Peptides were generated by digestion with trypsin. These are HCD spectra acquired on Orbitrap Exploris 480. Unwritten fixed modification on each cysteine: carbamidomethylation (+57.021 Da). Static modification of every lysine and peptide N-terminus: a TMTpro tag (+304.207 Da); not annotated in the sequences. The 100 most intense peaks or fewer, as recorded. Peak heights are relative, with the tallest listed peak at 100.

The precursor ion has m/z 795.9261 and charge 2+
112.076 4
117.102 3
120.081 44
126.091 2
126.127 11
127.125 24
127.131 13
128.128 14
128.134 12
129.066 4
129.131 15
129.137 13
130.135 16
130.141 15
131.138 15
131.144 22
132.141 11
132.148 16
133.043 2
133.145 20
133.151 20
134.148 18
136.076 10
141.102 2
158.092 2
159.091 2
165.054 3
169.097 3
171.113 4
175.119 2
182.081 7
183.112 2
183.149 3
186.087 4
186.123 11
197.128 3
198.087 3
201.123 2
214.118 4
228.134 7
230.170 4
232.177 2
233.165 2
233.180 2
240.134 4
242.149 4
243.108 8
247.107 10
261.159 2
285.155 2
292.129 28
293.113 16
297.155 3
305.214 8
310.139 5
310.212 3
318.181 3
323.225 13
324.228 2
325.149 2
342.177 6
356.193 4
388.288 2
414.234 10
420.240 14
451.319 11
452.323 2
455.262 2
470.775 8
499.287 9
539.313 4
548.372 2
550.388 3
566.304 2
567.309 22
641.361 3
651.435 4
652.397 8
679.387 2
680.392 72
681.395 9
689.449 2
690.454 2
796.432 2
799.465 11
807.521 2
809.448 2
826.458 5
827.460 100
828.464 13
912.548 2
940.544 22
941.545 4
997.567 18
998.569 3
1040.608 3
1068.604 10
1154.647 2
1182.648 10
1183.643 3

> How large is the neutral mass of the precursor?
M = (m/z − 1.00728) × 2 = 1589.838 Da.

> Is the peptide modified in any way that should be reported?
Nope.

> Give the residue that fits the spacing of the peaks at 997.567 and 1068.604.
Delta = 71.037; match: alanine (A) (residue mass 71.037).

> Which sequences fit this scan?
DFLFLGANVQY, 0.99

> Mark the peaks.
827.460 -> b4; 680.392 -> b3; 120.081 -> imm F; 292.129 -> y2-H2O; 127.125 -> reporter; 940.544 -> b5; 131.144 -> reporter; 567.309 -> b2; 133.151 -> reporter; 133.145 -> reporter; 997.567 -> b6; 134.148 -> reporter; 130.135 -> reporter; 293.113 -> y2-NH3; 132.148 -> reporter; 131.138 -> reporter; 129.131 -> reporter; 130.141 -> reporter; 420.240 -> b1; 128.128 -> reporter; 127.131 -> reporter; 828.464 -> b4+i; 129.137 -> reporter; 128.134 -> reporter; 126.127 -> reporter; 186.123 -> int. NV-CO; 799.465 -> a4; 132.141 -> reporter; 1182.648 -> b8; 1068.604 -> b7; 136.076 -> imm Y; 681.395 -> b3+i; 305.214 -> intact tag; 652.397 -> a3; 243.108 -> int. GAN; 228.134 -> int. VQ; 182.081 -> y1; 342.177 -> int. NVQ; 310.139 -> y2; 214.118 -> int. NV; 242.149 -> int. LGA; 941.545 -> b5+i; 171.113 -> int. LG; 129.066 -> int. GA; 356.193 -> int. LGAN; 539.313 -> a2; 186.087 -> int. AN; 1183.643 -> b8+i; 318.181 -> int. FLG; 998.569 -> b6+i; 1040.608 -> a7; 912.548 -> a5; 809.448 -> b4-H2O; 1154.647 -> a8; 261.159 -> int. FL; 233.165 -> int. FL-CO; 285.155 -> int. ANV; 158.092 -> int. AN-CO

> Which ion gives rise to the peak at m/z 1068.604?
m/z 1068.604 is b7: the first 7 residues (DFLFLGA), charge 1+.